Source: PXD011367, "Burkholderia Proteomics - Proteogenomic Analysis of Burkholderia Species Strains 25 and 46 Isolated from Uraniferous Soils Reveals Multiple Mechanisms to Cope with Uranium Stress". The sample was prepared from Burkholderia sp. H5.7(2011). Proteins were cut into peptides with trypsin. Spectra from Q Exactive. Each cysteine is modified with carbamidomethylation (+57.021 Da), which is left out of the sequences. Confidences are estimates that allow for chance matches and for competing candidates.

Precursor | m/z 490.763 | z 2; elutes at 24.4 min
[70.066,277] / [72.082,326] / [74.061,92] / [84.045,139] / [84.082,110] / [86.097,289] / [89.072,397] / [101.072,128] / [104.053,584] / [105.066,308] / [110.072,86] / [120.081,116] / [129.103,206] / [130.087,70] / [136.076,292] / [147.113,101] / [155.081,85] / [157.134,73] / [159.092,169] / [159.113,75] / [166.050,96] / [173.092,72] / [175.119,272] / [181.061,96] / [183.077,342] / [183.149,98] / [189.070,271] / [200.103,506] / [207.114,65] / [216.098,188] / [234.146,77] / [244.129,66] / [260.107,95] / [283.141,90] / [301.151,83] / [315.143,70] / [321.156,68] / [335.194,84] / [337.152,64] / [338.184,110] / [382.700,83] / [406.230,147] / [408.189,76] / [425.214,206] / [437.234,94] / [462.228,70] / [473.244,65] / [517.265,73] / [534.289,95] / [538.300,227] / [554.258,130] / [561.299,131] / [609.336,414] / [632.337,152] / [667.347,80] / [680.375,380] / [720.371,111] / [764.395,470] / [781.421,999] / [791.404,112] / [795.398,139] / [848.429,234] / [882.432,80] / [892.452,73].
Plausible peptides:
1. AQTAALSYR, high, 99%
Mods: none
Molecular formula: C42H69N13O14
Calculated monoisotopic mass: 979.5087 Da
Matched intensity: 49%
Bond coverage: 7 of 8
Neutral mass: 979.511 Da
Order not shown by the fragments: A1-Q2
Fragment annotation: 74.061 [imm(T)], 84.045 [imm(Q-NH3)], 86.097 [imm(L/I)], 101.072 [imm(Q)], 136.076 [imm(Y)], 155.081 [int(TA-H2O)], 173.092 [int(TA)], 175.119 [y1], 183.077 [b2-NH3], 200.103 [b2], 244.129 [int(TAA)], 283.141 [b3-H2O], 301.151 [b3], 321.156 [y2-NH3], 338.184 [y2], 382.700 [y7-NH3 2+], 408.189 [y3-NH3], 425.214 [y3], 538.300 [y4], 609.336 [y5], 680.375 [y6], 764.395 [y7-NH3], 781.421 [y7], 892.452 [y8-NH3]
Probable co-eluting peptide: VSYAVESAR (2+), giving 462.228 [y4], 561.299 [y5], 632.337 [y6], 795.398 [y7], 882.432 [y8]